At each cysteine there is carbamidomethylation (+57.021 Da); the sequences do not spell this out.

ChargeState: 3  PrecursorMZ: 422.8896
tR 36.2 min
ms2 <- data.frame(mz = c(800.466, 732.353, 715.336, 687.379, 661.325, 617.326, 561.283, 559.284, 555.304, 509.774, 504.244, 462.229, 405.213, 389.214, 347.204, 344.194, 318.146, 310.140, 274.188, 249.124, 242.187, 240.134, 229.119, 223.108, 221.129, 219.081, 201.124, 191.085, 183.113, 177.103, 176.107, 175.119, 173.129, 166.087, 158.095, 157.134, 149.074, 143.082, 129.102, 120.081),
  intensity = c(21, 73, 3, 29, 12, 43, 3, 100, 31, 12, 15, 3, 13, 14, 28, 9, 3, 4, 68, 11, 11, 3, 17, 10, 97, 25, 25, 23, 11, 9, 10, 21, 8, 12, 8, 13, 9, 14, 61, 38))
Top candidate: TFSMIKPDATR (confident)
Modified residues: none
Elemental formula: C55H91N15O17S
Monoisotopic mass: 1265.6438 Da
Mass error: +2.5 ppm
Intensity explained: 49%
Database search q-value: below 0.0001
Source protein: Nucleoside diphosphate kinase (ndk, Q57E46)
Species: Brucella abortus
Precursor neutral mass: 1265.647 Da
Order not fixed by the main ion series: T1-F2, S3-M4, A9-T10
Peak labels: 559.284 [y5+], 221.129 [a2+], 120.081 [immonium F], 687.379 [y6+], 347.204 [y3+], 219.081 [internal SM], 191.085 [internal SM-CO], 800.466 [y7+], 175.119 [y1+], 509.774 [y9++], 242.187 [internal IK], 249.124 [b2+], 223.108 [y4-NH3++], 344.194 [y6++], 158.095 [y1-NH3+], 318.146 [b3-H2O+], 462.229 [y4+]

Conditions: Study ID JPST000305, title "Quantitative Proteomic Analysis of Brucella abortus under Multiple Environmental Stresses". Taxon: Brucella abortus. The sample: strain: 104-M; material: cells. Proteolysis: trypsin. Measured on Q Exactive.